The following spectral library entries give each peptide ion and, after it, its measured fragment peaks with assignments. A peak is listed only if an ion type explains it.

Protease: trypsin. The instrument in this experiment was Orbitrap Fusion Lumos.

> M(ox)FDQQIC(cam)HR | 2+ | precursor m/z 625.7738
- 110.070[12] immonium H
- 175.119[40] y1
- 267.115[100] a2
- 295.109[29] b2
- 312.177[30] y2
- 412.696[18] y6-NH3++
- 472.208[65] y3
- 478.719[22] y7++
- 585.288[62] y4
- 713.349[38] y5
- 824.382[23] y6-NH3
- 841.408[58] y6
- 956.432[82] y7
Chance of being right: 0.99

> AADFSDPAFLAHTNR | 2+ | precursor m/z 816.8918
- 110.071[1] immonium H
- 115.086[5] a2
- 120.081[10] immonium F
- 141.102[2] internal-PA-CO
- 143.081[7] b2
- 169.097[4] internal-PA
- 175.119[3] y1
- 217.097[1] internal-FS-H2O
- 235.107[13] internal-FS
- 258.108[28] b3
- 263.102[5] internal-DF
- 284.124[2] internal-DPA
- 289.161[2] y2
- 300.118[2] internal-SDP
- 316.165[5] internal-PAF
- 332.124[4] internal-DFS-H2O
- 334.138[1] internal-ADF
- 350.135[4] internal-DFS
- 377.182[6] a4
- 390.209[5] y3
- 405.177[1] b4
- 429.247[2] internal-PAFL
- 465.160[1] internal-DFSD
- 500.286[2] internal-PAFLA
- 510.243[3] y4-NH3
- 527.267[12] y4
- 589.224[2] b6-H2O
- 598.305[18] y5
- 607.236[1] b6
- 637.345[2] internal-PAFLAH
- 711.387[15] y6
- 858.456[14] y7
- 929.494[9] y8
- 1008.533[2] y9-H2O
- 1009.525[9] y9-NH3
- 1026.545[100] y9
- 1124.552[1] y10-NH3
- 1141.571[11] y10
- 1228.601[15] y11
- 1375.665[2] y12
- 1490.697[1] y13
Chance of being right: 0.99

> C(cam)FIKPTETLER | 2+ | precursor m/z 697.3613
- 120.080[1] immonium F
- 175.118[6] y1
- 187.144[1] internal-TL-CO
- 215.138[1] internal-TL
- 242.186[6] internal-IK
- 280.111[35] a2
- 290.094[1] b2-H2O
- 308.105[42] b2
- 393.194[4] a3
- 403.178[1] b3-H2O
- 421.189[11] b3
- 423.222[1] y7++
- 518.291[4] y4
- 647.336[3] y5
- 748.386[3] y6
- 827.432[2] y7-H2O
- 828.406[1] y7-NH3
- 845.434[100] y7
- 956.507[1] y8-NH3
- 973.529[34] y8
- 1086.610[17] y9
- 1393.711[38] precursor
Chance of being right: 0.99

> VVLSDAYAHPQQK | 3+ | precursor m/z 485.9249
- 110.071[10] immonium H
- 129.102[9] y1-H2O
- 130.086[5] y1-NH3
- 136.075[9] immonium Y
- 147.113[8] y1
- 171.149[100] a2
- 173.128[12] internal-LS-CO
- 183.112[2] internal-LS-H2O
- 185.164[12] internal-VL-CO
- 199.144[41] b2
- 201.123[10] internal-LS
- 203.066[9] internal-SD
- 209.104[2] internal-AH
- 213.160[4] internal-VL
- 226.118[4] internal-PQ
- 257.160[7] y2-H2O
- 258.143[8] y2-NH3
- 274.102[12] internal-SDA
- 275.169[10] y2
- 298.140[8] internal-LSD-H2O
- 316.150[12] internal-LSD
- 319.177[4] y5++
- 354.177[6] internal-PQQ
- 385.219[3] y3-H2O
- 386.204[4] y3-NH3
- 387.188[5] internal-LSDA
- 403.228[3] y3
- 436.226[5] y7++
- 437.166[4] internal-SDAY
- 443.206[3] internal-AYAH
- 483.258[3] y4-NH3
- 500.282[84] y4
- 563.772[3] y10-H2O++
- 637.340[18] y5
- 708.377[32] y6
- 871.442[30] y7
- 942.477[36] y8
- 1040.469[2] y9-NH3
- 1057.505[33] y9
- 1144.537[68] y10
- 1257.618[33] y11
Chance of being right: 0.99

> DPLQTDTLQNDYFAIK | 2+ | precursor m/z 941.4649
- 101.071[11] immonium Q
- 120.080[15] immonium F
- 129.102[10] y1-H2O
- 130.086[15] y1-NH3
- 136.075[18] immonium Y
- 147.113[30] y1
- 183.149[23] internal-PL-CO
- 185.092[70] a2
- 211.144[12] internal-PL
- 213.086[100] b2
- 219.112[7] internal-FA
- 230.077[7] internal-ND
- 242.149[21] internal-LQ
- 260.196[22] y2
- 298.173[7] a3
- 308.160[30] b3-H2O
- 326.171[77] b3
- 331.234[35] y3
- 339.203[23] internal-PLQ
- 343.197[39] internal-LQT
- 358.134[17] internal-QND
- 382.177[15] internal-YFA
- 393.140[14] internal-NDY
- 454.232[43] b4
- 471.221[7] internal-LQND
- 478.301[38] y4
- 521.199[10] internal-QNDY
- 537.260[13] b5-H2O
- 555.275[18] b5
- 641.365[44] y5
- 670.297[7] b6
- 753.334[6] b7-H2O
- 756.393[19] y6
- 870.432[30] y7
- 884.428[8] b8
- 980.473[6] y8-H2O
- 981.469[15] y8-NH3
- 998.491[35] y8
- 1111.573[22] y9
- 1212.618[31] y10
- 1241.558[7] b11
- 1327.657[18] y11
- 1428.697[67] y12
- 1539.723[11] y13-NH3
- 1556.739[13] y13
Chance of being right: 0.99